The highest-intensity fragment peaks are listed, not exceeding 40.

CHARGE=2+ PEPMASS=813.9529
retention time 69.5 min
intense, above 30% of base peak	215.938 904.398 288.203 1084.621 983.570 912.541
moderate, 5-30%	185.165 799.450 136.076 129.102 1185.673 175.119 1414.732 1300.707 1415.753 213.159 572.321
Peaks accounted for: y1+ +R = 175.119, y2+ +I = 288.203, y4+ +HF = 572.321, y6+ +NL = 799.450, y7+ +I = 912.541, y8+ +A = 983.570, y9+ +T = 1084.621, y10+ +T = 1185.673, y11+ +D = 1300.707, y12+ +N = 1414.732, b2+ +LV = 213.159, a2+ = 185.165
Shortlist:
  LVNDTTAINLHFIR - 99%
Formula: C73H119N21O21
Precursor error: +1.4 ppm
Matched intensity: 59%
Backbone bonds with an ion: 10 of 13
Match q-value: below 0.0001
Protein match: UTP--glucose-1-phosphate uridylyltransferase (gluA, O66123)
Position in protein: 91-104

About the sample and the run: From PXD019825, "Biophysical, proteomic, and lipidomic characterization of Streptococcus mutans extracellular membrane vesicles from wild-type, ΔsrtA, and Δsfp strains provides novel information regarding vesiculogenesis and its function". Sample: Streptococcus mutans serotype C. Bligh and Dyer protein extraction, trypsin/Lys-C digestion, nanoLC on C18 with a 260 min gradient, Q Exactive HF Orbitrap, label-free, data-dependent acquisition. Protein digestion was performed with trypsin. The mass spectrometer used for acquisition was Q Exactive HF.